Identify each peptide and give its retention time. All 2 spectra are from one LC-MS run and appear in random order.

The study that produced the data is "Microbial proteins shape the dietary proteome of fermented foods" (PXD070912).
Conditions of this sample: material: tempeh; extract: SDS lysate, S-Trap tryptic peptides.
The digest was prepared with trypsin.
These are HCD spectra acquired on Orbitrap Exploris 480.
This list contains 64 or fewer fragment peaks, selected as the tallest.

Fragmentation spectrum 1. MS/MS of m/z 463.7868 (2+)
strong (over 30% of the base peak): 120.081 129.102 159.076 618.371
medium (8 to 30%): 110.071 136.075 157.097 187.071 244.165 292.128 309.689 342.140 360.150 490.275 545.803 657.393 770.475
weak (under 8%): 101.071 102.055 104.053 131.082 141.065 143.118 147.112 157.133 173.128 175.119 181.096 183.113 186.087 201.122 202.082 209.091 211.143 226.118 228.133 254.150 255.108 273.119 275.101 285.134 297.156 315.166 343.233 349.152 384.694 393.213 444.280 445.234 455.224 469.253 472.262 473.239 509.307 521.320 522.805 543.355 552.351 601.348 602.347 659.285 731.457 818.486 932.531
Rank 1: GVLNVTVPK - 99%
Fragment ions: a2 = 129.10 | y1 = 147.11 | b2 = 157.10 | y2 = 244.17 | internal NVT-H2O = 297.16 | internal NVT = 315.17 | y3 = 343.23 | y4 = 444.28 | y5 = 543.36 | y6 = 657.39 | y7 = 770.48
Retention time: 59.7 min

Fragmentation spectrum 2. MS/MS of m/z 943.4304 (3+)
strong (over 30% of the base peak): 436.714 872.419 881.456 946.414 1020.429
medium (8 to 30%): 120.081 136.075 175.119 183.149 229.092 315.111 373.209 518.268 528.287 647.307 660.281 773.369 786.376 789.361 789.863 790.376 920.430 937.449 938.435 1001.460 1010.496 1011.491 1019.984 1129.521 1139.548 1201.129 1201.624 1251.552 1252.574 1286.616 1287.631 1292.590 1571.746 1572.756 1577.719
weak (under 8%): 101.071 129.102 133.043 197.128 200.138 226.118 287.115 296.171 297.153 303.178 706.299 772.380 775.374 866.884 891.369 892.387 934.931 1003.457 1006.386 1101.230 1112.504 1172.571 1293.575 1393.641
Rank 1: GNGIFGMIFPGC[Carbamidomethyl]PSTYQEPQESQQR - 99%
Fragment ions: imm. Q = 101.07 | imm. F = 120.08 | imm. C(cam) = 133.04 | imm. Y = 136.08 | y1 = 175.12 | internal PQ = 226.12 | b3 = 229.09 | y2 = 303.18 | internal PGC[Carbamidomethyl] = 315.11 | y7(2+) = 436.71 | y4 = 518.27 | y5 = 647.31 | b7-NH3 = 660.28 | internal PSTYQE = 706.30 | b8-H2O = 772.38 | b8-NH3 = 773.37 | y6 = 775.37 | y13(2+) = 789.36 | y13(2+) iso1 = 789.86 | b8 = 790.38 | y7 = 872.42 | b9-NH3 = 920.43 | b9 = 937.45 | y16(2+) = 946.41 | y8 = 1001.46 | y9-NH3 = 1112.50 | y9 = 1129.52 | b12 = 1251.55 | y10 = 1292.59 | y11 = 1393.64 | y13 = 1577.72
Retention time: 102.4 min